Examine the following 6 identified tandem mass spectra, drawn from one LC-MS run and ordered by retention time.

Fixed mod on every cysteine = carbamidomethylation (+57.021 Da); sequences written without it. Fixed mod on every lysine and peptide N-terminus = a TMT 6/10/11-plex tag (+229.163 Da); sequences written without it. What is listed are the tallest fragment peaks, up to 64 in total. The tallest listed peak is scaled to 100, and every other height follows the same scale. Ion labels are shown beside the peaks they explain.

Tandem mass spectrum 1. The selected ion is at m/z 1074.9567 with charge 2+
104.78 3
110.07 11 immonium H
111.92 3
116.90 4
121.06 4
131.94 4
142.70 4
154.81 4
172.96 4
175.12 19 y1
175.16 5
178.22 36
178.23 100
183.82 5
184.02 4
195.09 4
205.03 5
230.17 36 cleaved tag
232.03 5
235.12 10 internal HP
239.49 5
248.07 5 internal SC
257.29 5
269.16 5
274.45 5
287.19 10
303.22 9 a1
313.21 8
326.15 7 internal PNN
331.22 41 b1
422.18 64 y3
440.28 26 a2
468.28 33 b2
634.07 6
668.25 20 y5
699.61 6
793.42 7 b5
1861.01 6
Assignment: THPNNMEGQQDMDSCR 90%
Molecular formula: C80[13C]4H134N27[15N]O32S3; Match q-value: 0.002; Observed mass: 2147.899 Da; Order taken from the database: P3-N5, M6-D11, M12-D13, S14-C15

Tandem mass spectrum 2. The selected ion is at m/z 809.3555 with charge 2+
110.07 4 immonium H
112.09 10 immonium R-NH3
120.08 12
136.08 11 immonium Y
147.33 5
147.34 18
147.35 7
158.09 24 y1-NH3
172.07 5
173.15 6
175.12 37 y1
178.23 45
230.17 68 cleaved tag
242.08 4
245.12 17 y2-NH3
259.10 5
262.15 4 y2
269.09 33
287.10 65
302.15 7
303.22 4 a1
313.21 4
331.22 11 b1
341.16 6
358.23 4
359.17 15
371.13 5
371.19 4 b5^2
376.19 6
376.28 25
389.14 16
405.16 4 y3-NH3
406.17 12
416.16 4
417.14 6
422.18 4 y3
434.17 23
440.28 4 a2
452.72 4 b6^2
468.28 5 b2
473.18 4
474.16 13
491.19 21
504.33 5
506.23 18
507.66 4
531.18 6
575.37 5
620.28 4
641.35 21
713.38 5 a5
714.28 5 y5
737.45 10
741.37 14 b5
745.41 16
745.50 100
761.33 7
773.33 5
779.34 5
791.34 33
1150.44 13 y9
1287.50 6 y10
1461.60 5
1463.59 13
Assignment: THGSEYYECSR 90%
Molecular formula: C65[13C]4H101N18[15N]O24S; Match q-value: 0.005; Observed mass: 1616.696 Da; Order taken from the database: G3-E5, Y7-E8

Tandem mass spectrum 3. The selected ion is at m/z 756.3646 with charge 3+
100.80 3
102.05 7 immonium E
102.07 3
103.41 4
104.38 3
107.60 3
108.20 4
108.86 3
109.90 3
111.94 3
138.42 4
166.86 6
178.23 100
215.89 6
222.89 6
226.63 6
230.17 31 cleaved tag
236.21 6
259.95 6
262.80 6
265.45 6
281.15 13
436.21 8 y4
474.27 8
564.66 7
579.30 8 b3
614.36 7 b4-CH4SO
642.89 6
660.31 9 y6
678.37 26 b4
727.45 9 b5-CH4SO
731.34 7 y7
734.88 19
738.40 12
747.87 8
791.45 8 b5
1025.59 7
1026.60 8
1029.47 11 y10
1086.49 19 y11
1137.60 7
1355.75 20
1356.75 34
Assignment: M[+15.9949]TTVLSESSGPSNASHSSSR 90%
Molecular formula: C87[13C]4H152N27[15N]O37S; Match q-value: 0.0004; Observed mass: 2266.072 Da; Order taken from the database: M1-T3, S6-S9, P11-N13, S15-H16, S17-R20

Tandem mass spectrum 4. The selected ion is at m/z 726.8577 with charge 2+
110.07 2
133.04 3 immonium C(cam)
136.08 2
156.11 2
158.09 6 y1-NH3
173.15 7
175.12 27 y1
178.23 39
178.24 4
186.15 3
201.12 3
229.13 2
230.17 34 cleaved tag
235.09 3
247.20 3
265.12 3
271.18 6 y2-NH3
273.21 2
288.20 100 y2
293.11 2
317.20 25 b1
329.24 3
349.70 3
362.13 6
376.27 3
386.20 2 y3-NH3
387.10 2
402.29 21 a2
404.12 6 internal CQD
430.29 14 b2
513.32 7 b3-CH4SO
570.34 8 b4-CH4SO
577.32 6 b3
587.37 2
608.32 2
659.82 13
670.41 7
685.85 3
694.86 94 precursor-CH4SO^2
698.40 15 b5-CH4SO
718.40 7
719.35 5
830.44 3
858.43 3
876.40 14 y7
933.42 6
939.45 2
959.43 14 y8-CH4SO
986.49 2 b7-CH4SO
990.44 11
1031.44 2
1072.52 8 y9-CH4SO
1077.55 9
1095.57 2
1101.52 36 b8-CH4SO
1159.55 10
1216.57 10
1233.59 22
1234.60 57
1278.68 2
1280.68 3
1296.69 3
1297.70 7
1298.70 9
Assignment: SLM[+15.9949]GQCQDLR 98%
Molecular formula: C55[13C]4H102N17[15N]O20S2; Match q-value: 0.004; Observed mass: 1451.701 Da; Order taken from the database: G4-D8

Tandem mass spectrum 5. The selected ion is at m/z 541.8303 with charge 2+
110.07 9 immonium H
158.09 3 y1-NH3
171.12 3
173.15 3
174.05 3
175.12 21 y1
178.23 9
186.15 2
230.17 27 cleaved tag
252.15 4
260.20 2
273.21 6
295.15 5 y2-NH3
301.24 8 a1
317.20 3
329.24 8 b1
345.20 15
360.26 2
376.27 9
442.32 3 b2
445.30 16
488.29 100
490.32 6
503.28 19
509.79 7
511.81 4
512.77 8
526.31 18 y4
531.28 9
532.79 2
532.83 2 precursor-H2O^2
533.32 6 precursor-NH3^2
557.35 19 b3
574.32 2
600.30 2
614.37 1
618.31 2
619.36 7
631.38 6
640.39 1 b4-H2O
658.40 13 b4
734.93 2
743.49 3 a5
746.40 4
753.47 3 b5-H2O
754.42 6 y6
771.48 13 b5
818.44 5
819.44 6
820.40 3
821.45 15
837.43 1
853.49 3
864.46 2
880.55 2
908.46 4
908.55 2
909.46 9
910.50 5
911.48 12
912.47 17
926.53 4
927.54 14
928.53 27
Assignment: VIDTLHR 99%
Molecular formula: C45[13C]4H84N13[15N]O13; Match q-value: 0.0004; Observed mass: 1081.646 Da; Order taken from the database: none

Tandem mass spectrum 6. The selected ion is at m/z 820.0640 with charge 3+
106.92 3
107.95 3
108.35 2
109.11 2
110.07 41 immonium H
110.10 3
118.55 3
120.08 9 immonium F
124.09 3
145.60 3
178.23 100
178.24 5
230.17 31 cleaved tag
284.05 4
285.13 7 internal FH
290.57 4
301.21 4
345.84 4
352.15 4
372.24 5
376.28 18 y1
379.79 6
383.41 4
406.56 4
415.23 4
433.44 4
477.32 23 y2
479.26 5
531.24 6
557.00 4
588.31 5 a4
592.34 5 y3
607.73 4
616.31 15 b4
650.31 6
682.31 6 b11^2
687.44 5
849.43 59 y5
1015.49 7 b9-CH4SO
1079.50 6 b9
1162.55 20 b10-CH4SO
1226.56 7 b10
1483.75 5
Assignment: SPSDM[+15.9949]ATSGFHFVPCDTK 90%
Molecular formula: C101[13C]8H166N24[15N]2O34S2; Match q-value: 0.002; Observed mass: 2457.170 Da; Order taken from the database: S1-D4, M5-G9, F12-V13, P14-C15

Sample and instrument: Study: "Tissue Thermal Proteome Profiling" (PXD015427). The sample was taken from Rattus norvegicus. Thermal proteome profiling is applied to tissues from animals dosed with the histone deacetylase inhibitor panobinostat, and to whole blood, to map proteome-wide thermal stability and organ-specific target and off-target engagement. Samples heated across a temperature range are multiplexed with TMT10 labels, so each run holds several temperature points. Heated tissue or blood lysates processed with modified SP3, trypsin digestion, TMT10 labelling; shotgun LC-MS/MS on Q Exactive and Orbitrap Fusion Lumos. Digested with trypsin. Ion dissociation was performed by HCD.